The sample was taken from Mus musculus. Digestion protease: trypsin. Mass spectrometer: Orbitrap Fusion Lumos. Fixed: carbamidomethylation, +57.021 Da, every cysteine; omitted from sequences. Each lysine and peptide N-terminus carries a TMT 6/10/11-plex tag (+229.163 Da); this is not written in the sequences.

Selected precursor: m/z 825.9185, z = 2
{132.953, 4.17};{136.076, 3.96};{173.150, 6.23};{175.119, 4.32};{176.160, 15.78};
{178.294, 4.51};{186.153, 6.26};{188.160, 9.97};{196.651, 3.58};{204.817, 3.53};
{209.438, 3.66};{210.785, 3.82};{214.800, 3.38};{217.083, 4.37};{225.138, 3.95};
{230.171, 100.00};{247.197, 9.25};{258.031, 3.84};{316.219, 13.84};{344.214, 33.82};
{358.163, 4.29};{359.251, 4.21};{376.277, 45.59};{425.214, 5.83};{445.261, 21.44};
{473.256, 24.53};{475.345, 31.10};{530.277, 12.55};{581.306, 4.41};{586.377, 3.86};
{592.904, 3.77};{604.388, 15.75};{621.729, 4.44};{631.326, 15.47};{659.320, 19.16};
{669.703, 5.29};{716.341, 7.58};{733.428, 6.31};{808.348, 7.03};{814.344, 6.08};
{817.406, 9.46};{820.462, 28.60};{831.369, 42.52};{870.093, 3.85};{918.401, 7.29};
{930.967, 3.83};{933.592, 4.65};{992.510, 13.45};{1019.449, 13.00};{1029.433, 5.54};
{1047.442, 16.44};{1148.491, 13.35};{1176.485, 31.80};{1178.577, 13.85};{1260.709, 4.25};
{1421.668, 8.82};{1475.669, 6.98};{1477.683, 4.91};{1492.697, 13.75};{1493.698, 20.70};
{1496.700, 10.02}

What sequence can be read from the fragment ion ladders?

The uncharged mass of the precursor at m/z 825.9185 (2+) is 1649.822 Da.

Start at 19.018 (water plus a proton) and follow the y series from the C-terminus:
y1 376.277: +357.259 = K(+229.16)
y2 475.345: +99.068 = V
y3 604.388: +129.043 = E
y4 733.428: +129.040 = E
y5 820.462: +87.034 = S
y7 992.510: +172.048 = a gap (could be D + G, in either order)
y(n) 1178.577: +186.067 = a gap (could be W, or A + D, or E + G, in either order)
From the last y ion up to MH+: 472.25 = a gap (could be D + Q, or E + N, or G + W, after taking off the terminal +229.16, in either order)

b series, N-terminal end first, starting from the mass of a proton (1.007):
b1 344.214: +343.207 = N with the terminal +229.16
b2 473.256: +129.042 = E
b3 530.277: +57.021 = G
b4 659.320: +129.043 = E
b5 716.341: +57.021 = G
b6 831.369: +115.028 = D
b7 918.401: +87.032 = S
b8 1047.442: +129.041 = E
b9 1176.485: +129.043 = E
Last b ion to whole peptide (MH+, less water): 456.33 = a gap (could be K(+229.16) + V, in either order)

The matched sequence, NEGEGDSEEVK, has a theoretical mass of 1649.815 Da.

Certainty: secure, 99%
Fragment assignments:
217.083 internal SE
230.171 cleaved tag
316.219 a1
344.214 b1
358.163 internal EEV
359.251 y1-NH3
376.277 y1
445.261 a2
473.256 b2
475.345 y2
530.277 b3
586.377 y3-H2O
604.388 y3
631.326 a4
659.320 b4
716.341 b5
733.428 y4
814.344 b6-NH3
817.406 prec-NH3²⁺
820.462 y5
831.369 b6
918.401 b7
992.510 y7
1019.449 a8
1029.433 b8-H2O
1047.442 b8
1148.491 a9
1176.485 b9
1178.577 y9